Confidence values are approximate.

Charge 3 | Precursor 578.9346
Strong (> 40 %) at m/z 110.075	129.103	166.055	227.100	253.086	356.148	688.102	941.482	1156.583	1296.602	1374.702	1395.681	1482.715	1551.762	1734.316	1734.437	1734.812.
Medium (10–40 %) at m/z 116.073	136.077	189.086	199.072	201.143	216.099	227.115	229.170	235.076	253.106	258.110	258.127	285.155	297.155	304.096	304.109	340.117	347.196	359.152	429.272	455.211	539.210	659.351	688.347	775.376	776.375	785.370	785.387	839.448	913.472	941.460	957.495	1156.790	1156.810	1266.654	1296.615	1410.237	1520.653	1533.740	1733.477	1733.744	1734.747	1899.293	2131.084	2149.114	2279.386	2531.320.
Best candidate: KGETKSFYPEEVSSM(+15.99) [fairly confident]
PTMs: oxidation on M15; Calculated mass: 1733.7818 Da; Share of listed intensity explained: 37%; Bond coverage: 5 of 14; From protein: Heat shock cognate 71 kDa protein (HSPA8, P11142); Location: 108-122; Species: Homo sapiens; Order not fixed by the main ion series: K1-Y8, P9-E11
Fragment matches:
y1 166.055
y2 253.086
y3 340.117
b8 941.482
b11 1296.615
b12 1395.681
b13 1482.715
b14 2+ 785.370
y2-CH4SO 189.086
y2-H2O 235.076
b3-H2O 297.155
b14-H2O 2+ 776.375
a8 913.472
precursor 1734.812
internal PEE 356.148
internal PEEV 455.211
imm. Y 136.077

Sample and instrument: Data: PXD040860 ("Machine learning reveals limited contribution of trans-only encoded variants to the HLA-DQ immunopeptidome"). In terms of species, the sample is from Homo sapiens. Sample details: run type: fraction series; strain: IHW09072; material: HLA-homozygous B lymphoblastoid cells; medium: RPMI with 15% fetal bovine serum and sodium pyruvate; extract: HLA-DQ-bound peptides (SPVL3 antibody affinity eluate); fraction: RP-HPLC fraction 20. The peptides were not produced by a protease digestion step. Mass spectrometer: TripleTOF 5600.